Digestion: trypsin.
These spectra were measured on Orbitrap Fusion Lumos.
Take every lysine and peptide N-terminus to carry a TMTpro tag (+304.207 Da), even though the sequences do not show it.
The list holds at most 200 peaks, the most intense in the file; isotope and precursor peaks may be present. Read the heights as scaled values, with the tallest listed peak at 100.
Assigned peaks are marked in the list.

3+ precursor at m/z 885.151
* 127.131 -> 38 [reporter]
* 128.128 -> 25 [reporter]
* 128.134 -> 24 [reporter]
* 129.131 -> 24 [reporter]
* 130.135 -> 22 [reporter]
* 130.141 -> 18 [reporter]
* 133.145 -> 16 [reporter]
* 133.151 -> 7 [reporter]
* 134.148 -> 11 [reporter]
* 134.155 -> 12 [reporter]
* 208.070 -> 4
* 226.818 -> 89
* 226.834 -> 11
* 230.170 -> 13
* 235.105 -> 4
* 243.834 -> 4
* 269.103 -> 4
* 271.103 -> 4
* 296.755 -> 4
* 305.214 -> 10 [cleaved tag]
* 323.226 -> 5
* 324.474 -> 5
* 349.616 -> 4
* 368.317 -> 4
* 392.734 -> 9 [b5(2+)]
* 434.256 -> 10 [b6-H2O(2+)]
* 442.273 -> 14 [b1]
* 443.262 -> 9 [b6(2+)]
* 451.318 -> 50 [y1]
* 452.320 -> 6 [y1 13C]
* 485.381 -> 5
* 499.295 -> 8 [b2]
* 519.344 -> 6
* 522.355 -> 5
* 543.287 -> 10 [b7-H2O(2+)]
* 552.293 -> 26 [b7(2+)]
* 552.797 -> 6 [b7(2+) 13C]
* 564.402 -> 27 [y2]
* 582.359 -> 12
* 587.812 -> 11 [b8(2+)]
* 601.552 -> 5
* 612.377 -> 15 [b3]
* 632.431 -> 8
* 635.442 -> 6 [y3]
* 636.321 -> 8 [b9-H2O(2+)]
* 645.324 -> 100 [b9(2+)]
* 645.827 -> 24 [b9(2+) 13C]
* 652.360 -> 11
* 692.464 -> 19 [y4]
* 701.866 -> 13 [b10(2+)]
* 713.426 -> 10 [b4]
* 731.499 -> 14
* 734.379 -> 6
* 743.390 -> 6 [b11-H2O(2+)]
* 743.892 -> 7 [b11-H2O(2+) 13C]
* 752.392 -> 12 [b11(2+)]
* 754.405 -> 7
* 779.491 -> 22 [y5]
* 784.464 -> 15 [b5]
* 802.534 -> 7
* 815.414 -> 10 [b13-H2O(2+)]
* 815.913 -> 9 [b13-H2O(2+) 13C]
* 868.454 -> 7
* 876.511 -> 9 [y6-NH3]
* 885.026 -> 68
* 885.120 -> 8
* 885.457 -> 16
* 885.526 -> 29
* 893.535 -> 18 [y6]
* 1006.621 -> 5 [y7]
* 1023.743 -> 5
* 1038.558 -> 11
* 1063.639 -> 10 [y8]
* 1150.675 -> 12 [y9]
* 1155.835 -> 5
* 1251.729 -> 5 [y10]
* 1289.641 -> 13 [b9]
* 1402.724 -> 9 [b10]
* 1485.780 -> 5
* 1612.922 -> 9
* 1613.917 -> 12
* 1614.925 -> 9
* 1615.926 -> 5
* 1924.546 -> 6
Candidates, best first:
1. HGITATW(+31.99)ADLTSGLNSGAIK [90%]
PTMs: dioxidation on W7; Chemical formula: C104[13C]14H191N27[15N]4O37; Calculated monoisotopic mass: 2652.4368 Da; Share of listed intensity explained: 63%; Bonds covered: 19 of 19; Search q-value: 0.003; From protein: NADH dehydrogenase I chain G (nuoG, Q6MIR8); Measured neutral mass: 2652.431 Da; Order not shown by the fragments: none